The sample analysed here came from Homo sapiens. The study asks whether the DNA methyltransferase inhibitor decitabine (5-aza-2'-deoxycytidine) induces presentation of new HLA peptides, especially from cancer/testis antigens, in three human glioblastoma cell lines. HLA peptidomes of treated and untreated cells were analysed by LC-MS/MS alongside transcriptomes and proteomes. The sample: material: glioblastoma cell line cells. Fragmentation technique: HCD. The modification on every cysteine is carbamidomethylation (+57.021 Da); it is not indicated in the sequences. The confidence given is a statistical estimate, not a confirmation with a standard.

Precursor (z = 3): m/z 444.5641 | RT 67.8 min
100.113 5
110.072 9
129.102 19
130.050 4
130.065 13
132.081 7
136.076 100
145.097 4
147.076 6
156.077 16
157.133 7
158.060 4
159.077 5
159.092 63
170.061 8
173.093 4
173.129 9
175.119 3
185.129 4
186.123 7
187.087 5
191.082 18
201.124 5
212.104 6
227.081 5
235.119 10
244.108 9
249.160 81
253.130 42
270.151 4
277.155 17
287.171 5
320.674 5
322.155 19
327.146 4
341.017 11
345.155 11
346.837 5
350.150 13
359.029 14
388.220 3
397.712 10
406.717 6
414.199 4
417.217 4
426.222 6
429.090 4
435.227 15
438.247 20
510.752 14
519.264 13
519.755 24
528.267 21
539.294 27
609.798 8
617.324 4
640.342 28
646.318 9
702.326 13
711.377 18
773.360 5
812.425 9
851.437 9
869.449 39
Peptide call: IYWGTATTGKPH (99%)
PTMs: none | Formula: C62H90N16O17 | Calculated monoisotopic mass: 1330.6670 Da | Precursor error: +2.6 ppm | Intensity explained: 76% | Backbone bonds with an ion: 10 of 11 | Species: Homo sapiens | Observed mass: 1330.670 Da | Residues the ladder does not order: G9-K10
Fragment assignments:
  110.072 imm. H
  136.076 imm. Y
  145.097 int TA-CO
  156.077 y1
  159.077 int GT
  159.092 imm. W
  173.093 int TA
  186.123 int GK
  235.119 y2-H2O
  244.108 int WG
  249.160 a2
  253.130 y2
  270.151 y5(2+)
  277.155 b2
  287.171 int TGK
  320.674 y6(2+)
  322.155 int YW-CO
  327.146 int WGT-H2O
  345.155 int WGT
  350.150 int YW
  388.220 int TTGK
  397.712 y8-H2O(2+)
  406.717 y8(2+)
  426.222 y9-H2O(2+)
  435.227 y9(2+)
  438.247 y4
  519.264 y10-H2O(2+)
  519.755 y10-NH3(2+)
  528.267 y10(2+)
  539.294 y5
  609.798 y11(2+)
  640.342 y6
  711.377 y7
  812.425 y8
  851.437 y9-H2O
  869.449 y9